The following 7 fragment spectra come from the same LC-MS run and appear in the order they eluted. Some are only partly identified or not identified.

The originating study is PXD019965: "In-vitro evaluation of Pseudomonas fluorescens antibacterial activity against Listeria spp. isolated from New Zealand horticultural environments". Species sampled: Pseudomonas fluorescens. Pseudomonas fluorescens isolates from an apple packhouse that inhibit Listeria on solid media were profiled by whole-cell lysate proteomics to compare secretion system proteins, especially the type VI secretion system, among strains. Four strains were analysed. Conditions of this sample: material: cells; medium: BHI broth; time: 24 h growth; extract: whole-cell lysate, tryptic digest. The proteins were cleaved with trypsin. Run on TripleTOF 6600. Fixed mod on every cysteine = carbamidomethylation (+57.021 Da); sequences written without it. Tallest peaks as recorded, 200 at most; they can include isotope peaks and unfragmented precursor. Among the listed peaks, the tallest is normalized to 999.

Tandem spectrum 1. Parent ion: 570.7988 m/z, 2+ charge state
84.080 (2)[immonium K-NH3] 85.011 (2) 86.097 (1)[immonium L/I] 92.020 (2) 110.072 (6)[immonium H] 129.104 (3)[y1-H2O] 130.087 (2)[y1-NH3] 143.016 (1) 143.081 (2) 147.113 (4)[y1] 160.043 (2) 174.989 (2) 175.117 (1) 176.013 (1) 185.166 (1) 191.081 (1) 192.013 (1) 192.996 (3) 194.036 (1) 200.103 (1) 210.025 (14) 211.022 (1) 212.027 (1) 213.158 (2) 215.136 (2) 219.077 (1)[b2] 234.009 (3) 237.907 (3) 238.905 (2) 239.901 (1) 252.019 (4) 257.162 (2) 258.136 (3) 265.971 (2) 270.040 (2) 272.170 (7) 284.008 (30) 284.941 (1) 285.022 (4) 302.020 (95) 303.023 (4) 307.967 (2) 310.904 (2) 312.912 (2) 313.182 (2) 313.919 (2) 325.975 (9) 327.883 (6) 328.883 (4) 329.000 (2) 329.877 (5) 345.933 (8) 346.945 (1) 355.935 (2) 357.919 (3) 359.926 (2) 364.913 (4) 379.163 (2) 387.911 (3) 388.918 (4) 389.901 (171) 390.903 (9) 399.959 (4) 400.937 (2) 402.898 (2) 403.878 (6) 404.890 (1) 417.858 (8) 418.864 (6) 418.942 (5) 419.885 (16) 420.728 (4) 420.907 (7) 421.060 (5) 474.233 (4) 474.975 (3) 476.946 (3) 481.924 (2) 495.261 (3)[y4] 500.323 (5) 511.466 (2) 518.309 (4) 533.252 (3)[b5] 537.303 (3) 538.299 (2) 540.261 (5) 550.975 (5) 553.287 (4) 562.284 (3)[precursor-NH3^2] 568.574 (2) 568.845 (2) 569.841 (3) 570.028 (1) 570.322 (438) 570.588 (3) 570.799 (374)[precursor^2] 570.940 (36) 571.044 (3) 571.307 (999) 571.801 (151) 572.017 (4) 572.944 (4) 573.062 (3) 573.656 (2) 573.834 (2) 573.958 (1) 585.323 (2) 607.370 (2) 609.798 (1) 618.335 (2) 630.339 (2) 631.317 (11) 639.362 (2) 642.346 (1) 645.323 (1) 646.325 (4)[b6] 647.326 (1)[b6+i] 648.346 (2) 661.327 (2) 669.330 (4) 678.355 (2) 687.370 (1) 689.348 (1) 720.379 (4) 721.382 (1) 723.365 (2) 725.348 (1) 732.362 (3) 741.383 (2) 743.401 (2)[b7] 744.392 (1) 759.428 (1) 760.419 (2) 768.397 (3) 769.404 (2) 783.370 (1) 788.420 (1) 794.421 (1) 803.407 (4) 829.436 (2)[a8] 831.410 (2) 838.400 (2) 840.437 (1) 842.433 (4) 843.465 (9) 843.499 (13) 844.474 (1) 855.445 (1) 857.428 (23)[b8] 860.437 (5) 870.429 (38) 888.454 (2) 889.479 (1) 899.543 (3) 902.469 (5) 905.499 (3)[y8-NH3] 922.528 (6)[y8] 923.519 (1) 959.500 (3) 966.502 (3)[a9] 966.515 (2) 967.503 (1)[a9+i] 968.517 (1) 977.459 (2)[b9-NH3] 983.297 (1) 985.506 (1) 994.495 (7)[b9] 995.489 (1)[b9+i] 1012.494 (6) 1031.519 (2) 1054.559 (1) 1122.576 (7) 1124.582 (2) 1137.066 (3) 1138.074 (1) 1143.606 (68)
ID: SMTGRIPNHK (very likely, 90%)
Molecular formula: C47H81N17O14S | Bond coverage: 6 of 9 | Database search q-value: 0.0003 | Source protein: Large ribosomal subunit protein uL30 (rpmD, Q3K606) | Protein positions: 11-20 | Taxon: Pseudomonas fluorescens

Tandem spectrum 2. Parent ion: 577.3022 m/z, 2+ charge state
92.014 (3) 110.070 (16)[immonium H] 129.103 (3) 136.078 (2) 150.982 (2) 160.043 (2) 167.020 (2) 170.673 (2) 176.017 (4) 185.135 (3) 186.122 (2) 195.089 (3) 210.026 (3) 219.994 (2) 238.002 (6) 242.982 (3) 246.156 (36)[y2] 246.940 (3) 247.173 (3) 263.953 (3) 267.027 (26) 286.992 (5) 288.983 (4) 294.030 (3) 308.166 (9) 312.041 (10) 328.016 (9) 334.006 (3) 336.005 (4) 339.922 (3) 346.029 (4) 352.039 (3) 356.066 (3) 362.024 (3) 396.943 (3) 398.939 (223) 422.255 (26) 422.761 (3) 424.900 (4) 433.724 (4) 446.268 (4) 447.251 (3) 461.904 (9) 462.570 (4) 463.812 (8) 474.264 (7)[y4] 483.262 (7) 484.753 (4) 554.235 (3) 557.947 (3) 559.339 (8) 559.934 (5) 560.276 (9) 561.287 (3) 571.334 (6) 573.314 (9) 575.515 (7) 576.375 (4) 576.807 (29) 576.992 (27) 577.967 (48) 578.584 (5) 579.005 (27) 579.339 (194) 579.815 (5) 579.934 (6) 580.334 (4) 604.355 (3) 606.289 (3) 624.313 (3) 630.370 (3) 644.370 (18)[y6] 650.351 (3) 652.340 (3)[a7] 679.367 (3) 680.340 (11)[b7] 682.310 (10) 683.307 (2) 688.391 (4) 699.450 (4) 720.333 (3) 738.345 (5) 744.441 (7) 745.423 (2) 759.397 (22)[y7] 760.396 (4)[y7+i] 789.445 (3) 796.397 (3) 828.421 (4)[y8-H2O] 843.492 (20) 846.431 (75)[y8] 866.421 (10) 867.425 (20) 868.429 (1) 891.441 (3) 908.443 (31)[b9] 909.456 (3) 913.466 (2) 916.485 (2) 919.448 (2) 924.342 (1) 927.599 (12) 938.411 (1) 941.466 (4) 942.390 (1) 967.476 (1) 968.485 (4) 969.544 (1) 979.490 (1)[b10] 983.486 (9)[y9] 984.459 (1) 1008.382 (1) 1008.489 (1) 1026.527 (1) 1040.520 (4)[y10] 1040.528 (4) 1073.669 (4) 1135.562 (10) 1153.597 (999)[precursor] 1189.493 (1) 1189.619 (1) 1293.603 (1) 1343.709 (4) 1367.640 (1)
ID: LGHSDAVIDAR (very likely, 90%)
Molecular formula: C48H80N16O17 | Bond coverage: 8 of 10 | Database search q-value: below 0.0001 | Source protein: Leucine--tRNA ligase (leuS, C3K2L2) | Protein positions: 784-794 | Taxon: Pseudomonas fluorescens

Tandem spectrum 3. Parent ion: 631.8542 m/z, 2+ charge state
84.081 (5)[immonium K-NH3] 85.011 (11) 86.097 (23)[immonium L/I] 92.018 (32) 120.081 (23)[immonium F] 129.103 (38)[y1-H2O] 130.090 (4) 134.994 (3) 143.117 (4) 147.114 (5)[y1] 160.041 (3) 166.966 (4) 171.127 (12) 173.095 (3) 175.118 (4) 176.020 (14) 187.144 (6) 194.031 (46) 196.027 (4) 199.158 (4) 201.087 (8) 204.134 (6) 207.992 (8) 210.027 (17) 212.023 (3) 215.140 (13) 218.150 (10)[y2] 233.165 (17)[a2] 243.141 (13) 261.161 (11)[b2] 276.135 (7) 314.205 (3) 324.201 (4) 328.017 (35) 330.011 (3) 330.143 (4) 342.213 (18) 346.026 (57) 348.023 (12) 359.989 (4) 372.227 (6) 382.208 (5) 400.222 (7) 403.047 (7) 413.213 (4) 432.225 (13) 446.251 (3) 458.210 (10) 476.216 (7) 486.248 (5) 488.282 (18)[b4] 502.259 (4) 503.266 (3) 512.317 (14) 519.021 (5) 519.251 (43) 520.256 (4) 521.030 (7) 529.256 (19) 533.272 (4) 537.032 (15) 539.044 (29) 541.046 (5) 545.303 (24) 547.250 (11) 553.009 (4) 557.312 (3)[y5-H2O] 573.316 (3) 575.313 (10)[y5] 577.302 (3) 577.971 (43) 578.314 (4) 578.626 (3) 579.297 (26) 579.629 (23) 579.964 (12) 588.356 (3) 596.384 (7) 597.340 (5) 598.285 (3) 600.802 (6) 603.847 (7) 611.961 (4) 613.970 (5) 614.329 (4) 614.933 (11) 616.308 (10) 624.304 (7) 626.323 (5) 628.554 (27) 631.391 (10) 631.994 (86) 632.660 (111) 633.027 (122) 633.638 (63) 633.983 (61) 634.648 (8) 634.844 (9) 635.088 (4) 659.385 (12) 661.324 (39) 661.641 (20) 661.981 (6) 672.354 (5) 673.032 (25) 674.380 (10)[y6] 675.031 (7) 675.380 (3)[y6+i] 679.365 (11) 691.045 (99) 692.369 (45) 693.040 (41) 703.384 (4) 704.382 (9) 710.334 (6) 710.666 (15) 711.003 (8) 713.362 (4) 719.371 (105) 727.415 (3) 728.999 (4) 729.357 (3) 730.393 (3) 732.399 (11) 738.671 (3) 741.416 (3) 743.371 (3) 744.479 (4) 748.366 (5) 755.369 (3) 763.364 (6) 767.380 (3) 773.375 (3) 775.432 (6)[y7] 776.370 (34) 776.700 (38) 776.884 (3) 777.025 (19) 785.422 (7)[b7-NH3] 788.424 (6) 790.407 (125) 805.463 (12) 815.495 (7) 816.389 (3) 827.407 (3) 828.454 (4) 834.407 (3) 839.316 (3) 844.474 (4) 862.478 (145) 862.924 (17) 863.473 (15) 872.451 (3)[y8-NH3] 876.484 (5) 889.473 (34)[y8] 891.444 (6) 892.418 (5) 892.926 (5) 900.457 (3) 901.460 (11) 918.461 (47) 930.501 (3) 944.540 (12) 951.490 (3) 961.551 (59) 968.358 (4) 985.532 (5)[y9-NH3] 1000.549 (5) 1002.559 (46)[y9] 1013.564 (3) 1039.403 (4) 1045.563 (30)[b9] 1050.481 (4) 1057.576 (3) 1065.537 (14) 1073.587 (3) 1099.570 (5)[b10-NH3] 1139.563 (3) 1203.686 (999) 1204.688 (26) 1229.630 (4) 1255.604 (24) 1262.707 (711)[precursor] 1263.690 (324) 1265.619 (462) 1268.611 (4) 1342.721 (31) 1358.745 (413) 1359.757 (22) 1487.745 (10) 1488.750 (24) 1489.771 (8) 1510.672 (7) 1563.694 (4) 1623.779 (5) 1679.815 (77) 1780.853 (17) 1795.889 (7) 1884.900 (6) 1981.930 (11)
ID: FLLNTVNKDAK (very likely, 90%)
Molecular formula: C57H95N15O17 | Bond coverage: 7 of 10 | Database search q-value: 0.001

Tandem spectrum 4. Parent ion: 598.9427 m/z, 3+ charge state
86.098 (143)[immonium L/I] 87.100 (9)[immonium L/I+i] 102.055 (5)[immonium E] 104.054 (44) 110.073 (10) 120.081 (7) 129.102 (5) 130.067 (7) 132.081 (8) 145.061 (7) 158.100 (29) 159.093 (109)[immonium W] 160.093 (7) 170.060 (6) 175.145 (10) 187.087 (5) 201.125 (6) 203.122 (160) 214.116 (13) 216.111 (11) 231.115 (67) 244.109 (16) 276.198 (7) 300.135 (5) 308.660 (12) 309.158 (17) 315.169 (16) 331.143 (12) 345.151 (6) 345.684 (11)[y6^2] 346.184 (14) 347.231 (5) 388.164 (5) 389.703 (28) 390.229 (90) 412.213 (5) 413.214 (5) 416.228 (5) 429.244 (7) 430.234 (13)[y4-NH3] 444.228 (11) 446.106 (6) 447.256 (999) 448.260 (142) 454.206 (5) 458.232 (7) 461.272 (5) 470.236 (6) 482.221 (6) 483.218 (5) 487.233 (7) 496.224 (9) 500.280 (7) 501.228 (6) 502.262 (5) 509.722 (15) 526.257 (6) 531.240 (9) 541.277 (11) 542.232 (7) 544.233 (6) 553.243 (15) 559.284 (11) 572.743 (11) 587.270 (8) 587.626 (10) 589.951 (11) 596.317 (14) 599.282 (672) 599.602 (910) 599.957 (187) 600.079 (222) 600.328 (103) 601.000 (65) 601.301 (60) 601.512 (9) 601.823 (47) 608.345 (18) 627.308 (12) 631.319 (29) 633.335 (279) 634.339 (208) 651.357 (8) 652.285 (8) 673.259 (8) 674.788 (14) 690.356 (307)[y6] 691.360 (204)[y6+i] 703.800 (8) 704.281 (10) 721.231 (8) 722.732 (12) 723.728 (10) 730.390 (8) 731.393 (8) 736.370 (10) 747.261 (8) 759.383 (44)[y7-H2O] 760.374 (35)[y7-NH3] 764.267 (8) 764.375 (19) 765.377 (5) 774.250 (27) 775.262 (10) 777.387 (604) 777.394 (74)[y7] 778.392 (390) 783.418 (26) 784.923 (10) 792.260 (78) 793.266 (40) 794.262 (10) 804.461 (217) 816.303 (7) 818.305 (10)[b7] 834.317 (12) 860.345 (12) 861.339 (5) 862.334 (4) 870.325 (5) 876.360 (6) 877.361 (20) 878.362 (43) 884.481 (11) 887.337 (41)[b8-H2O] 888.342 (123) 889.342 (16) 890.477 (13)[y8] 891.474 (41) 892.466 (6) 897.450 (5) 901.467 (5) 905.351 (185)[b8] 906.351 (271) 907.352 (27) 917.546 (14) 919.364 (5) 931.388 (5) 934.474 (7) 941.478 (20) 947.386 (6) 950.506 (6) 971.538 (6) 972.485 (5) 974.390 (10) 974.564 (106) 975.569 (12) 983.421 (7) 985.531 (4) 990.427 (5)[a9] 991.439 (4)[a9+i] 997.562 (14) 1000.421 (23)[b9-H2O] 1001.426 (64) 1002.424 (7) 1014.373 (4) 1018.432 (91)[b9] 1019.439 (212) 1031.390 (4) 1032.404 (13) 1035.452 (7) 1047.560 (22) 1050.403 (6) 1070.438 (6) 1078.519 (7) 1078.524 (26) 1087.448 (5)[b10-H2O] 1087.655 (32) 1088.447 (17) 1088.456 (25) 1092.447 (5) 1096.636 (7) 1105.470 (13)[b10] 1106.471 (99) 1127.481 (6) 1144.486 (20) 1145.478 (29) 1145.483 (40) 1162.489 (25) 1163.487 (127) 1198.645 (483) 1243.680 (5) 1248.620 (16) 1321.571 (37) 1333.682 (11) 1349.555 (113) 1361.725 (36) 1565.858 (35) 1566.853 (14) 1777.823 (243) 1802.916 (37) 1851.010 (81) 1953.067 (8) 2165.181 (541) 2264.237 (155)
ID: SDEEIDESISWGGKSR (very likely, 90%)
Molecular formula: C74H115N21O31 | Bond coverage: 4 of 15 | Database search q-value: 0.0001 | Source protein: RHS repeat-associated core domain-containing protein (PS870_05755, A0A5E7Q8N7) | Protein positions: 221-236 | Taxon: Pseudomonas fluorescens
Probable co-eluting peptide: MVGGVTPGKGGTEHLGLPVFNTVK (4+, m/z 599.57): b2 231.12, b5 444.23, y4 461.27, y7 804.46, y8 917.55, b11 941.48, y9 974.56, y18 1851.01, y23 2264.24

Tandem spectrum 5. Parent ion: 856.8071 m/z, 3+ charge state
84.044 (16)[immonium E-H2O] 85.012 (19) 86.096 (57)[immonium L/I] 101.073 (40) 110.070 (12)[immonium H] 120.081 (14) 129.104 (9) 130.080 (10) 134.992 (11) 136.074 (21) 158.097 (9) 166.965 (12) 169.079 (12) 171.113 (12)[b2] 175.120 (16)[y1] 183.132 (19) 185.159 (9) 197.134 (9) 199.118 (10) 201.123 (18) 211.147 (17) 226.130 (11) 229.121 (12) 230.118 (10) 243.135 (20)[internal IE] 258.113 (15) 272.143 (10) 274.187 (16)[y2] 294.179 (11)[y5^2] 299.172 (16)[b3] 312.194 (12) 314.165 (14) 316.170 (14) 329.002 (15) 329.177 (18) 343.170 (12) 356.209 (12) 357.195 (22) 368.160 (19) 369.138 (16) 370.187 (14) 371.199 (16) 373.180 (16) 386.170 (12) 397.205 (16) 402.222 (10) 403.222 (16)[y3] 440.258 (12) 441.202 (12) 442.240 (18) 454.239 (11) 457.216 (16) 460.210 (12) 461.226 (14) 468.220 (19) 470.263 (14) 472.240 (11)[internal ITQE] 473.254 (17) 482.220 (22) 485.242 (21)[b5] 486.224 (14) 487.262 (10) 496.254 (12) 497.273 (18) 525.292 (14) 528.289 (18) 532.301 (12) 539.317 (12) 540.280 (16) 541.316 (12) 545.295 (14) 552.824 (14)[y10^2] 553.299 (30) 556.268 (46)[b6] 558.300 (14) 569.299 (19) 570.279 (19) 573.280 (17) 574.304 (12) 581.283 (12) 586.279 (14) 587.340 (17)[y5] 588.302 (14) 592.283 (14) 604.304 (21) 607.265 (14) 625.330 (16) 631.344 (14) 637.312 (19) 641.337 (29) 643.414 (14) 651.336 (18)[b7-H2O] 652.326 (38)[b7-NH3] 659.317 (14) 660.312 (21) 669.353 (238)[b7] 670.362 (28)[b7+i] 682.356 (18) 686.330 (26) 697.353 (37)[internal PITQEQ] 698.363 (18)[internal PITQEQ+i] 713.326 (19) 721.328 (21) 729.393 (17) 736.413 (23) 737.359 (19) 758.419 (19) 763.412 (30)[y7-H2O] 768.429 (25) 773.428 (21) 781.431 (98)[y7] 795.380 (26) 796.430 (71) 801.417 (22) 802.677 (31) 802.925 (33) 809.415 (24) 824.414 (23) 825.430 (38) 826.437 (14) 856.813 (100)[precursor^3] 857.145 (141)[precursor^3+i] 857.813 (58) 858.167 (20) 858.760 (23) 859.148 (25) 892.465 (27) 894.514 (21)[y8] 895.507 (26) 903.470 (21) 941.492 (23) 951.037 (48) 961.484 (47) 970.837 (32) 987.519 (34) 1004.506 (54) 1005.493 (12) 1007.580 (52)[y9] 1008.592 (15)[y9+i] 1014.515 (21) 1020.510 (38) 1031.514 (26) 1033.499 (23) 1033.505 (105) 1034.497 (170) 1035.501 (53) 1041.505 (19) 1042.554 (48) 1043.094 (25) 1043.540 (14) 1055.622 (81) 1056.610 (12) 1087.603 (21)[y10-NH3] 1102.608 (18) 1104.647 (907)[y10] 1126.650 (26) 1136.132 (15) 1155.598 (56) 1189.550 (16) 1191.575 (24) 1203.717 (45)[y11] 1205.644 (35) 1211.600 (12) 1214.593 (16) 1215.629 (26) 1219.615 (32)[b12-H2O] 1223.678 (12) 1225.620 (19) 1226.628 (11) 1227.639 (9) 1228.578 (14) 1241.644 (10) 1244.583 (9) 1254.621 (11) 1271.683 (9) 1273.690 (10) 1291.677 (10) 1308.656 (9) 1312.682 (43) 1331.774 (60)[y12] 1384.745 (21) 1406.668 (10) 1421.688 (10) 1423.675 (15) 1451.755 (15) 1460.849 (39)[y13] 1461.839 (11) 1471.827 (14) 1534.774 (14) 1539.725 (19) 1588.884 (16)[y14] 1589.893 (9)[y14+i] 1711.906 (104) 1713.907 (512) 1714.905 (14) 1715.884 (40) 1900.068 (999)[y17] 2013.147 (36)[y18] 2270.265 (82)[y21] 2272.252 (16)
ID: VAQGEALPITQEQVPLIGHAIEVR (toss-up, 50%) or VAQGEALPLTQEQVPLIGHAIEVR (toss-up, 50%)

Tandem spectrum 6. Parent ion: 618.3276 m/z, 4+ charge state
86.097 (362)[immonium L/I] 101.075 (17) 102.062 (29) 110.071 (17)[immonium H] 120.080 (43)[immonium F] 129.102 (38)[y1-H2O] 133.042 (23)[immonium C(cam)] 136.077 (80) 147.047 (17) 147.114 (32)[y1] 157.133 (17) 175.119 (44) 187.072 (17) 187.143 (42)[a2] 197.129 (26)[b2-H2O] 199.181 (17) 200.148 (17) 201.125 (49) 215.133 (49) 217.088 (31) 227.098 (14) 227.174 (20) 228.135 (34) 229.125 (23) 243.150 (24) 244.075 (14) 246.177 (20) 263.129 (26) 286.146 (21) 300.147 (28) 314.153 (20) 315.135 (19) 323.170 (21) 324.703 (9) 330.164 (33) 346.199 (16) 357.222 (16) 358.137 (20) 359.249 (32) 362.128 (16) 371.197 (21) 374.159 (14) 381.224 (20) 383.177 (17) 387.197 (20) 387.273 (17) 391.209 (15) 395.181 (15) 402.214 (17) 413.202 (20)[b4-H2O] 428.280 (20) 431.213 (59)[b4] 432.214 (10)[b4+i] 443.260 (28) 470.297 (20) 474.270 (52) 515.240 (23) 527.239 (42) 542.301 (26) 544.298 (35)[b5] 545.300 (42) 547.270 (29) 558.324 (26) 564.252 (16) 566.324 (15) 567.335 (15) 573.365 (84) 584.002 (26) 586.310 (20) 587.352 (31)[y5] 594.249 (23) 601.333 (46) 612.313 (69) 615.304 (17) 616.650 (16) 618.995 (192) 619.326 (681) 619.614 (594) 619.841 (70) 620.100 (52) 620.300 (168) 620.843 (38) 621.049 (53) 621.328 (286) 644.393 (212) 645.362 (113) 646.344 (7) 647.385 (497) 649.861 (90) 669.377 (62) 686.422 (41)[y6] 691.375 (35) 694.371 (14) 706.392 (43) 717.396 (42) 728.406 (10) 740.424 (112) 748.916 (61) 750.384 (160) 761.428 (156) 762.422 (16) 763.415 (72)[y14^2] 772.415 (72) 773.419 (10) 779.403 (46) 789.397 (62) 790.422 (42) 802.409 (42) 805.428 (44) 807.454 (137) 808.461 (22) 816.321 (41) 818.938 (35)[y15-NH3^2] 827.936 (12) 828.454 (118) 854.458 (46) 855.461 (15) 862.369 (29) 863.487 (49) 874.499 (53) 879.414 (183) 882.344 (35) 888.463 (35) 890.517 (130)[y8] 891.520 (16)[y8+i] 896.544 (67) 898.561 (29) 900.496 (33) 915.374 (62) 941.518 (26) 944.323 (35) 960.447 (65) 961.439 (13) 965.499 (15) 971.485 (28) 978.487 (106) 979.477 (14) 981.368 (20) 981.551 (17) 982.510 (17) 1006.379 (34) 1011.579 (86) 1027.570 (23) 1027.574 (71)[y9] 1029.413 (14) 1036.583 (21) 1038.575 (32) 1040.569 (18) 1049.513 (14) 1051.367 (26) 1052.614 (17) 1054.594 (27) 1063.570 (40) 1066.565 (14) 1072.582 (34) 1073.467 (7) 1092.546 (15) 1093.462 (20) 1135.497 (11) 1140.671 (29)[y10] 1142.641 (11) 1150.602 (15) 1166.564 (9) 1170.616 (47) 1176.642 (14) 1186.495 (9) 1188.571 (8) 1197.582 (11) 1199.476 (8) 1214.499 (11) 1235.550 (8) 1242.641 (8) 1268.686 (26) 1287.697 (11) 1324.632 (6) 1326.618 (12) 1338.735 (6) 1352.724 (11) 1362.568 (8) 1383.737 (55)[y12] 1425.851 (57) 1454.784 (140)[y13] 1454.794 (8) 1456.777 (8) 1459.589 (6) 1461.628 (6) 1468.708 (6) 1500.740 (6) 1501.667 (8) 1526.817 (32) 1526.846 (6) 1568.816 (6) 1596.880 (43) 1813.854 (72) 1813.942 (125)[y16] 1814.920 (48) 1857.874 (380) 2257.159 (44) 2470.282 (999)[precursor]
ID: ITSELICQAADQLHGFVGLNRK (near certain, 99%)
Molecular formula: C107H176N32O33S | Bond coverage: 12 of 21 | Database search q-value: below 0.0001

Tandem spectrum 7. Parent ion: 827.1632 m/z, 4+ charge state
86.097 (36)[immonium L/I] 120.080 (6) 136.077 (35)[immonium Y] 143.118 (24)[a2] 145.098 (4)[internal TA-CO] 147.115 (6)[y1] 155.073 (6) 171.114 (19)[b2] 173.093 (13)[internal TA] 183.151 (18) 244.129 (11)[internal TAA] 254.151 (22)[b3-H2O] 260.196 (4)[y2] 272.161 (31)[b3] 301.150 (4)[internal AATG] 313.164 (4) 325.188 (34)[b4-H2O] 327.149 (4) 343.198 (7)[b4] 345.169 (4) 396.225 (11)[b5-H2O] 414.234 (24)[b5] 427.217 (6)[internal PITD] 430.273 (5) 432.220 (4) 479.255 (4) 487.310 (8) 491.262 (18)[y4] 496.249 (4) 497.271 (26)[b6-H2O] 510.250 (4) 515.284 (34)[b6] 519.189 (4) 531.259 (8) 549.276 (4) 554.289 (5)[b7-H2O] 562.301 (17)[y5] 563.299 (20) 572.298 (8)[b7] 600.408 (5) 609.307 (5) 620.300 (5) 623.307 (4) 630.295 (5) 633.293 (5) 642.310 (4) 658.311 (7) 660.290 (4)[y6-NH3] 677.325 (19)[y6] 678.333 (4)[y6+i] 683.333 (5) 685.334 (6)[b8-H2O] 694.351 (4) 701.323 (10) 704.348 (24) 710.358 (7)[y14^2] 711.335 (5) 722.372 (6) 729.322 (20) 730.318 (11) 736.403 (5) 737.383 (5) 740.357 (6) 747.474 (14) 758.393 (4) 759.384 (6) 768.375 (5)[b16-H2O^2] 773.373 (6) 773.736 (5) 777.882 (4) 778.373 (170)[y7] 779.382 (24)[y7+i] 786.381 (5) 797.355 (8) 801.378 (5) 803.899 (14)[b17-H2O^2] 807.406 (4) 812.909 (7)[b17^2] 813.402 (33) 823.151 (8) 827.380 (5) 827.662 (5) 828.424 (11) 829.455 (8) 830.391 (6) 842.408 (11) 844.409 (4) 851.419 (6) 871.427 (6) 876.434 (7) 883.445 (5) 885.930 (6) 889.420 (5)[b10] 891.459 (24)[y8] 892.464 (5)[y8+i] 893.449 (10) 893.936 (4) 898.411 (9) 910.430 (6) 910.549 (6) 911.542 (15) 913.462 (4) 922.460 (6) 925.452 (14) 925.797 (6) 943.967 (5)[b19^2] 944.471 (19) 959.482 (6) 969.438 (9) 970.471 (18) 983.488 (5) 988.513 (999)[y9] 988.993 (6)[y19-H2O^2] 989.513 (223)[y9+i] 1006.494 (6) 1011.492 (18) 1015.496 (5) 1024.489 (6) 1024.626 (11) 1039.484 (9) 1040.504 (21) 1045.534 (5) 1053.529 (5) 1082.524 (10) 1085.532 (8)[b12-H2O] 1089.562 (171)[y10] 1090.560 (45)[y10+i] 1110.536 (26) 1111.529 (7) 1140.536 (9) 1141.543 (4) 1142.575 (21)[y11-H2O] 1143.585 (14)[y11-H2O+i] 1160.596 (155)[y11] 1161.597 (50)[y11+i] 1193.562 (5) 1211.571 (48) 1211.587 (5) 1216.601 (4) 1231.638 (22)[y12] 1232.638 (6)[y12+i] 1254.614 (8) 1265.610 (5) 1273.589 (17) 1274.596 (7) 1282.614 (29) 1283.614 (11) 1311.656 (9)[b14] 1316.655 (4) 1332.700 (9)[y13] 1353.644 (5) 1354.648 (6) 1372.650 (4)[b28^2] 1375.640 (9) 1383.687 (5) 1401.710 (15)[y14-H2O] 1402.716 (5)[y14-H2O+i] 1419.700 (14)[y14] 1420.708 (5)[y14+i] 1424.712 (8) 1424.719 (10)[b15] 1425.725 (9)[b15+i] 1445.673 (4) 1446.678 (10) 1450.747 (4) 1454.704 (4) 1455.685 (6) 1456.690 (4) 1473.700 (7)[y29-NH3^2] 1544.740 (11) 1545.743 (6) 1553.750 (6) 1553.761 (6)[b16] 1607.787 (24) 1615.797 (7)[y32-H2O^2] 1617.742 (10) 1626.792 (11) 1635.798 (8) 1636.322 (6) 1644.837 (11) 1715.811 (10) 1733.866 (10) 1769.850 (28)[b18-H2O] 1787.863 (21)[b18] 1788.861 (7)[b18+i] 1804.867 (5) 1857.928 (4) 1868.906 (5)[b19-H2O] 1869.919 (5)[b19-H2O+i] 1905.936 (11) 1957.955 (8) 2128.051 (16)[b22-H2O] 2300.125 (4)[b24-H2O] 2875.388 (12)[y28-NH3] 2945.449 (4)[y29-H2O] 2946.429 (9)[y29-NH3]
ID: GLTAATGMDALTHAIEAYVSTAATPITDACAIK (very likely, 85%) or GLTAATGMDALTHAIEAYVSTAATPITDACALK (long shot, 5%)
Molecular formula: C142H233N37O49S2 | Bond coverage: 25 of 32 | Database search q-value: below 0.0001